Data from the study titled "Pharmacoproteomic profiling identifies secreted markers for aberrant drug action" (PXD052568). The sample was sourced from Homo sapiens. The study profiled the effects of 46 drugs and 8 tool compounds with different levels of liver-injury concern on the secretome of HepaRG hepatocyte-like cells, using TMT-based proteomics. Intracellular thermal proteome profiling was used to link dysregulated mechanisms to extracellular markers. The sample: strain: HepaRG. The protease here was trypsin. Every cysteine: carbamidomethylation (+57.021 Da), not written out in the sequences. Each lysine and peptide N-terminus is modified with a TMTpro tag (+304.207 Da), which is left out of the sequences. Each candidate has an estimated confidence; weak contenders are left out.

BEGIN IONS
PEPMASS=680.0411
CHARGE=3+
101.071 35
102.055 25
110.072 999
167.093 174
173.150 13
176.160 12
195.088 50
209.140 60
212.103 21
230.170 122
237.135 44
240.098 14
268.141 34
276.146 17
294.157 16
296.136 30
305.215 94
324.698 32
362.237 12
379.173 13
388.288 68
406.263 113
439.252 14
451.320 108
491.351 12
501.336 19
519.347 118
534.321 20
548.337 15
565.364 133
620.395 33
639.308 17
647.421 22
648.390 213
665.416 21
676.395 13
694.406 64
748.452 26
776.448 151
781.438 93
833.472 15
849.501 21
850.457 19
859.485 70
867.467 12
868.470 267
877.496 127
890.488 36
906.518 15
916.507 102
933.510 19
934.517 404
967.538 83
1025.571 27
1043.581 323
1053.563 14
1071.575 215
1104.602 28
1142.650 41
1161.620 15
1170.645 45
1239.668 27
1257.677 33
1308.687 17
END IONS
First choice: TLEQTGHVSSENK
Conf.: secure, 99%
Monoisotopic mass: 2037.0988 Da; Precursor mass error: +1.3 ppm; Explained intensity: 89%; Source protein: Ras GTPase-activating-like protein IQGAP2 (IQGAP2, Q13576); Taxon: Homo sapiens; Measured neutral mass: 2037.101 Da
Fragment assignments:
- y1, 451.320
- y2, 565.364
- y3, 694.406
- y4, 781.438
- y5, 868.470
- y6, 967.538
- y7, 1104.602
- y8, 1161.620
- b1, 406.263
- b2, 519.347
- b3, 648.390
- b4, 776.448
- b5, 877.496
- b6, 934.517
- b7, 1071.575
- b8, 1170.645
- b9, 1257.677
- y2-NH3, 548.337
- y3-H2O, 676.395
- y5-H2O, 850.457
- b2-H2O, 501.336
- b5-H2O, 859.485
- b6-H2O, 916.507
- b7-H2O, 1053.563
- b9-H2O, 1239.668
- a2, 491.351
- a3, 620.395
- a4, 748.452
- a5, 849.501
- a6, 906.518
- a7, 1043.581
- a8, 1142.650
- GH-CO internal, 167.093
- GH internal, 195.088
- HV-CO internal, 209.140
- HV internal, 237.135
- GHV internal, 294.157
- TGH internal, 296.136
- immonium Q, 101.071
- immonium E, 102.055
- immonium H, 110.072
- tag ion, 305.215